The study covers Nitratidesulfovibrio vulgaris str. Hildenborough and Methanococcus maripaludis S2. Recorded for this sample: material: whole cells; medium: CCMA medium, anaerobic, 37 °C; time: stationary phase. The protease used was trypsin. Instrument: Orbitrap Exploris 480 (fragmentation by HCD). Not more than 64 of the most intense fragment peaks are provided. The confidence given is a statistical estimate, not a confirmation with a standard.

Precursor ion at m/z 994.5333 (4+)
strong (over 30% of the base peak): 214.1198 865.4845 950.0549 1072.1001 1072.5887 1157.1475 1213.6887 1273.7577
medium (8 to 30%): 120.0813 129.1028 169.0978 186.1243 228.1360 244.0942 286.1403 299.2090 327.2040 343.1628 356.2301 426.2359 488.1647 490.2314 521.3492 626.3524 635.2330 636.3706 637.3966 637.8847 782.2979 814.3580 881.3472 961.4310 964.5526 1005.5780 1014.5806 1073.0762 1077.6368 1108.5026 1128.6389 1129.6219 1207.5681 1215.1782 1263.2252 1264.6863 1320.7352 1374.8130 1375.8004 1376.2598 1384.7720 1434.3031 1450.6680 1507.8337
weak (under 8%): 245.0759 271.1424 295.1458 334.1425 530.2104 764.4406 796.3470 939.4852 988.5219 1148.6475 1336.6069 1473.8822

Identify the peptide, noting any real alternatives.
GGVLGDEDAFFVQDVLGLDEPAEKVTPVLVTQDFKVK
Estimated probability: 0.99

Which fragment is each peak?
120.08 is imm. F, 129.10 is y1-H2O, 169.10 is PA internal, 186.12 is a3, 214.12 is b3, 228.14 is VQ internal, 244.09 is QD internal, 286.14 is LGD internal, 295.15 is FF internal, 299.21 is a4, 327.20 is b4, 334.14 is DAF internal, 343.16 is VQD internal, 426.24 is PAEK internal, 490.23 is FVQD internal, 521.35 is y4, 626.35 is PAEKVT internal, 636.37 is y5, 764.44 is y6, 796.35 is b9-H2O, 814.36 is b9, 865.48 is y7, 950.05 is y17++, 961.43 is b10, 964.55 is y8, 1005.58 is y18-H2O++, 1014.58 is y18++, 1072.10 is y19++, 1077.64 is y9, 1108.50 is b11, 1128.64 is y20++, 1148.65 is y21-NH3++, 1157.15 is y21++, 1207.57 is b12, 1213.69 is y22++, 1263.23 is y23++, 1273.76 is y11, 1320.74 is y24++, 1374.81 is y12, 1376.26 is y25-NH3++, 1384.77 is y25++, 1434.30 is y26++, 1450.67 is b14, 1473.88 is y13, 1507.83 is y27++

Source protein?
Cobyrinic acid a,c-diamide synthase family protein (DVU_1438, Q72C46, Nitratidesulfovibrio vulgaris), residues 48 to 84.